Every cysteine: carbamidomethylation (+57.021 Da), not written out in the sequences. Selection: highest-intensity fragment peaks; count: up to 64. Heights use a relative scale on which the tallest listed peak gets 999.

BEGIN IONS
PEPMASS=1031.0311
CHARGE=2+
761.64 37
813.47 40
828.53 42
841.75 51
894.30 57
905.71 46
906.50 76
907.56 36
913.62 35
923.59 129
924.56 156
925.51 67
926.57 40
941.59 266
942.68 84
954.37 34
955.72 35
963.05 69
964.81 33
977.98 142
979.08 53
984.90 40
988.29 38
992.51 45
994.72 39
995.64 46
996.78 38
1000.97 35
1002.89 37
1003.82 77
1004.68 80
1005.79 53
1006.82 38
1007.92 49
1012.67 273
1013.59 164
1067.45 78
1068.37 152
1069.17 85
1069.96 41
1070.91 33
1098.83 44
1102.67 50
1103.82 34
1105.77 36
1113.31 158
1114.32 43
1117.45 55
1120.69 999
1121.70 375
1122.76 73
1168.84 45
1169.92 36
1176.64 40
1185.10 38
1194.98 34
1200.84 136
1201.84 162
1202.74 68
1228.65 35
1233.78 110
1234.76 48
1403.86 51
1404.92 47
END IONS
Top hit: WQQSQGLLPPGTAFDLFR (confidence 60%) or anything else (confidence 40%)
Precursor neutral mass: 2060.048 Da
Peak labels: 1120.69 y10, 1121.70 y10 isotope, 941.59 b8, 924.56 b8-NH3, 923.59 b8-H2O, 1233.78 y11, 942.68 b8 isotope, 925.51 b8-NH3 isotope, 1403.86 y13, 1102.67 y10-H2O, 1234.76 y11 isotope, 1404.92 y13 isotope, 828.53 b7, 913.62 a8, 1103.82 y10-H2O isotope

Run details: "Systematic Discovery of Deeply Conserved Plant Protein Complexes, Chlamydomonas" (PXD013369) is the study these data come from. Origin (species): Chlamydomonas reinhardtii. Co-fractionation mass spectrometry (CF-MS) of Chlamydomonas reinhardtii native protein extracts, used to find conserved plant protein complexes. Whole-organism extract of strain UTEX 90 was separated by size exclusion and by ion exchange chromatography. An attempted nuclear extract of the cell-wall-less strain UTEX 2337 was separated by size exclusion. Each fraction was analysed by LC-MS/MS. Sample conditions: run type: fraction series; strain: UTEX 2337 (cell wall-less); material: whole cells; extract: nuclear extract (CelLytic PN kit); method: size exclusion fractionation (BioSep-SEC-s4000), Orbitrap Fusion; fraction: 27. Proteolytic enzyme: trypsin. Low-resolution MS/MS; allow 0.5 m/z on fragment masses.